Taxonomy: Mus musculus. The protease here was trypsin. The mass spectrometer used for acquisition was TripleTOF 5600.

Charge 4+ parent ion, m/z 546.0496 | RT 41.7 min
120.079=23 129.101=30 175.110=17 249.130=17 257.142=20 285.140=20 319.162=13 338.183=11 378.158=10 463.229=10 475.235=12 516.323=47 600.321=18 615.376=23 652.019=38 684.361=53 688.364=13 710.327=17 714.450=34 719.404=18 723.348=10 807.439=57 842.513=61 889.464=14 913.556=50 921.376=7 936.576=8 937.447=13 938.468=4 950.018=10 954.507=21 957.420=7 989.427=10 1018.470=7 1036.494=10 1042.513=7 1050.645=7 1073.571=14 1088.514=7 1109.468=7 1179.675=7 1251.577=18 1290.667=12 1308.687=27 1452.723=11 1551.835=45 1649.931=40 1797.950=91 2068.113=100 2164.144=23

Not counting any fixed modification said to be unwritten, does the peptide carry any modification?
No, nothing to report.

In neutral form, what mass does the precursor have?
(m/z − 1.00728) × 4 = 2180.169 Da.

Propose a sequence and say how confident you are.
INGVFVDKEEHAQVVELVR
Conf.: secure

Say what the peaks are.
120.08 (immonium F), 516.32 (y(4)), 615.38 (y(5)), 652.02 (y(17)^3), 714.45 (y(6)), 842.51 (y(7)), 913.56 (y(8)), 954.51 (b(17)^2), 1251.58 (b(11)-NH3), 1290.67 (y(11)-H2O), 1308.69 (y(11)), 1551.84 (y(13)), 1797.95 (y(15)), 2068.11 (y(18))

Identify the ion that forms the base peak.
m/z 2068.113 is y(18): the last 18 residues (NGVFVDKEEHAQVVELVR), charge 1+.

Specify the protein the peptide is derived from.
Na(+)/H(+) exchange regulatory cofactor NHE-RF3 (Pdzk1, Q9JIL4), residues 58 to 76.

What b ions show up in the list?
b17.